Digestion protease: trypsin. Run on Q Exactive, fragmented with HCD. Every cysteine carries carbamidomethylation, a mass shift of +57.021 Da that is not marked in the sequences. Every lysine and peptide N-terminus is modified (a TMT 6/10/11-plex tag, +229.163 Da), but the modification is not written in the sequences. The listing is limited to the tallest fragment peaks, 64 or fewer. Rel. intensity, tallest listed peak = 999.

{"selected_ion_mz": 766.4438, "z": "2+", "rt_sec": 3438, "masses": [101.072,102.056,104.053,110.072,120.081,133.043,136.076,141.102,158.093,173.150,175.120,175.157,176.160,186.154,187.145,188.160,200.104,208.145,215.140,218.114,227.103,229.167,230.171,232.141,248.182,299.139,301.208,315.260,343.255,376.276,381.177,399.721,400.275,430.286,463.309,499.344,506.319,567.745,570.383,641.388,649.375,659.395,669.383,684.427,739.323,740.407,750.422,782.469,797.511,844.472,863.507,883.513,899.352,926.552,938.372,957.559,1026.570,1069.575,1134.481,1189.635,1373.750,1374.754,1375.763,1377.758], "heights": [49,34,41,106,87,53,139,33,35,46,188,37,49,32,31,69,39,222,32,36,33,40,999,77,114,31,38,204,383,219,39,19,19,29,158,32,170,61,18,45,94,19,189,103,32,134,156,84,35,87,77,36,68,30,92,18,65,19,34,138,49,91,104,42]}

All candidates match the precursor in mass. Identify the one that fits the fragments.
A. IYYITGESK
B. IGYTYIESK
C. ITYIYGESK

Pick A, IYYITGESK.

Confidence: 99%
Annotated peaks: 102.06 [immonium E], 136.08 [immonium Y], 230.17 [tag ion], 315.26 [a(1)], 343.26 [b(1)], 376.28 [y(1)], 463.31 [y(2)], 506.32 [b(2)], 641.39 [a(3)], 649.38 [y(4)], 669.38 [b(3)], 750.42 [y(5)], 782.47 [b(4)], 863.51 [y(6)], 883.51 [b(5)], 1026.57 [y(7)], 1069.58 [b(7)], 1189.64 [y(8)]